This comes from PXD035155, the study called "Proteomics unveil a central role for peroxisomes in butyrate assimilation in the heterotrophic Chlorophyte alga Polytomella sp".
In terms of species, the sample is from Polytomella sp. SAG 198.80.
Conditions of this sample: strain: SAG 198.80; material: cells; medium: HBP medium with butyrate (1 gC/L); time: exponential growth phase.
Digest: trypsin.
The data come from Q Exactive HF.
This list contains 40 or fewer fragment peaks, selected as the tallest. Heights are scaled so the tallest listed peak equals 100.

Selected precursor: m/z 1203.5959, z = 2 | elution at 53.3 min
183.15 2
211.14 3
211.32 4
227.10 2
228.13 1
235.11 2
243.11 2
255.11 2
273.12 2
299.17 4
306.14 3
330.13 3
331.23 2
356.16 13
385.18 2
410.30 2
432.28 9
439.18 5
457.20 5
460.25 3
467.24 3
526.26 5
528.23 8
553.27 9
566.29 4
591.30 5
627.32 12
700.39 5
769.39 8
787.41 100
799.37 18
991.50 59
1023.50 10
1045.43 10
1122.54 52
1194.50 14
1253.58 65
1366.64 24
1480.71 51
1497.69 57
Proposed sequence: GASGQGLQNLNLMMGFPEETALK
Estimated probability: 0.90
Molecular formula: C103H168N28O34S2 | Matched intensity: 69% | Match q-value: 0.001 | Source protein: Probable N-acetyl-gamma-glutamyl-phosphate reductase, chloroplastic (PPAR00522_LOCUS6612, A0A7S0URU5) | Residues: 349-371 | Residues the ladder does not order: G1-G4, Q5-L10, G15-F16, P17-E19, A21-K23
Peak annotations: 331.23 [y3]; 432.28 [y4]; 787.41 [y7]; 991.50 [y9]; 1122.54 [y10]; 1253.58 [y11]; 1366.64 [y12]; 1480.71 [y13]; 273.12 [b4]; 769.39 [y7-H2O]; 255.11 [b4-H2O]; 553.27 [b7-H2O]; 1023.50 [b11-NH3]; 227.10 [internal-PE]; 228.13 [internal-NL]; 243.11 [internal-QN]; 528.23 [internal-PEETA]